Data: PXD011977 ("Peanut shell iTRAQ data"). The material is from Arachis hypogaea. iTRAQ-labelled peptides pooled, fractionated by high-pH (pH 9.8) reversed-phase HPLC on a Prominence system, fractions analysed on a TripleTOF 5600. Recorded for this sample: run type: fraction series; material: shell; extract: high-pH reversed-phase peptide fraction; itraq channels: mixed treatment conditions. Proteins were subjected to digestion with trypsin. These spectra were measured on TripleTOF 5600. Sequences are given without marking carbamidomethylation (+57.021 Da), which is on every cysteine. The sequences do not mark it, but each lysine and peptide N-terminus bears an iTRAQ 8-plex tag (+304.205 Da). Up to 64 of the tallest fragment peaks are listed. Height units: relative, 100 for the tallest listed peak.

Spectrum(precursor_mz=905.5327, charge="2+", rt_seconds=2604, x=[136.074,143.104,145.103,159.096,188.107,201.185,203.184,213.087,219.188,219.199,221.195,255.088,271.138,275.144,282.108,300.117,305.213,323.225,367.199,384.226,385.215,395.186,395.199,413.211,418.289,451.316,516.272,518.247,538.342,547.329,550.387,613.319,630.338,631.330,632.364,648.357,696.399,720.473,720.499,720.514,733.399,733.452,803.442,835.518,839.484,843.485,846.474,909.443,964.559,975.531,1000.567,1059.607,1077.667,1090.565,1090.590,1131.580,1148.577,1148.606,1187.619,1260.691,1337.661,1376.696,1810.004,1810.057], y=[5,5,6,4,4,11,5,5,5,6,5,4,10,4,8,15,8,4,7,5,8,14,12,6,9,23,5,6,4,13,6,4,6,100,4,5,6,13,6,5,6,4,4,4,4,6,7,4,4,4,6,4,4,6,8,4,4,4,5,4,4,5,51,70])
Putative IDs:
  LEWLEN(+0.98)GIVK 0.90
Monoisotopic mass: 1809.0498 Da; Precursor mass error: +0.6 ppm; Explained intensity: 27%; Bonds covered: 8 of 9; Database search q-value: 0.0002; Neutral mass: 1809.051 Da
Fragment matches: 1810.06: precursor; 451.32: y1; 547.33: b2; 418.29: b1; 305.21: intact tag; 1090.57: b6; 720.50: y4; 550.39: y2; 964.56: y6; 1077.67: y7; 835.52: y5; 632.36: y8^2; 975.53: b5; 1260.69: b8